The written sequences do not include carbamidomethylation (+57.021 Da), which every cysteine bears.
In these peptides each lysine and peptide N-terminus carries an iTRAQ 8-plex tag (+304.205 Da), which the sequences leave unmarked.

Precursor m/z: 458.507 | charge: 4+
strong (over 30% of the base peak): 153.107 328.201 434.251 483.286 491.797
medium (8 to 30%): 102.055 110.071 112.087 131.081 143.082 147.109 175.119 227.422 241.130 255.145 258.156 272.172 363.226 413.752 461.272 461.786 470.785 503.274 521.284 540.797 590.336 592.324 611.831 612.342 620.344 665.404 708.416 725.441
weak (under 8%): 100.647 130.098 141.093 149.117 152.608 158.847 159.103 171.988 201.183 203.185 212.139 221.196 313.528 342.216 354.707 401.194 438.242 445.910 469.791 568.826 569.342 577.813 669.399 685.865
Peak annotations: {"328.20": "y8(3+)", "434.25": "b1", "483.29": "y8-17(2+)", "491.80": "y8(2+)", "363.23": "y6(2+)", "503.27": "b2-18", "521.28": "b2", "175.12": "y1", "725.44": "y6", "708.42": "y6-17", "102.06": "Imm-E", "272.17": "y2", "620.34": "y11(2+)", "592.32": "b3", "112.09": "Imm-R-17", "143.08": "internal AA", "611.83": "y11-17(2+)", "258.16": "internal TR", "540.80": "y9-17(2+)", "255.15": "y2-17", "354.71": "y6-17(2+)"}
Candidates, best first:
#1 ESAAADTRPTVRPR | 99%
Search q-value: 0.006
From protein: NADH dehydrogenase [ubiquinone] iron-sulfur protein 3, mitochondrial (NDUFS3, A0A8C2RQS1)
Residues: 65-78

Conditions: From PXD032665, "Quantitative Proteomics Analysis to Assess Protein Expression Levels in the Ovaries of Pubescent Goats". Taxon: Capra hircus. Experimental condition: strain: Anhui white goat; material: ovary; itraq mix: prepubertal and pubertal ovaries. The proteins had been digested by trypsin. Tandem mass spectra were obtained on Q Exactive HF.